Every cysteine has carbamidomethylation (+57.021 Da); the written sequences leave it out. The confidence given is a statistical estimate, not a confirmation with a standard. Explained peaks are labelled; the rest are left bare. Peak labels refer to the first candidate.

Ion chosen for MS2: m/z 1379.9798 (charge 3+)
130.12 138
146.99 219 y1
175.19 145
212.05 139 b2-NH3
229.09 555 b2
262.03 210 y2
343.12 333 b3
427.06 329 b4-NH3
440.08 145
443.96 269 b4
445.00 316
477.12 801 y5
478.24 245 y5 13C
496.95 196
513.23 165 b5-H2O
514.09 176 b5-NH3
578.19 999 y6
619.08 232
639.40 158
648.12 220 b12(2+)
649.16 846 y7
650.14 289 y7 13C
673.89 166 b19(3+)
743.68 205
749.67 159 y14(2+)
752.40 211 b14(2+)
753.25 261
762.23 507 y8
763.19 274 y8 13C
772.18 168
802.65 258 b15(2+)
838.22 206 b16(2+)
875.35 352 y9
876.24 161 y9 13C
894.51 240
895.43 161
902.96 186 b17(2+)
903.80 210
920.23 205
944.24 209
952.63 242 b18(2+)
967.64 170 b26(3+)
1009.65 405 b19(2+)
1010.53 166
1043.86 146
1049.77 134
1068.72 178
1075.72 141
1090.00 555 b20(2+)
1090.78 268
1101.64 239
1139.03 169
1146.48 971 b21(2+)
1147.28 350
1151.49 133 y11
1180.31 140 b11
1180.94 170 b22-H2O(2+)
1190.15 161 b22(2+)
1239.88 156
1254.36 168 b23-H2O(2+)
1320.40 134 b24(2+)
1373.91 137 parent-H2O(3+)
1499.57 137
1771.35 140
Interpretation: NNNTSKPSHTVDAHTAEVN[Deamidated]CLSFNPYSEFILATGSADK 60% / NNNTSKPSHTVDAHTAEVNCLSFNPYSEFILATGSADK picked at isotope +1 35%
Deamidation and a 13C precursor both add about 1 Da.
Protein: Chromatin assembly factor 1 p55 subunit (Caf1-55, Q24572)

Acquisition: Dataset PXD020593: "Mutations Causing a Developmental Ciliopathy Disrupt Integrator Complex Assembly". The study covers Drosophila melanogaster and Homo sapiens. Experimental condition: strain: S2. Digestion: trypsin. Instrument = Orbitrap Fusion. Fragment m/z values are accurate only to about 0.5.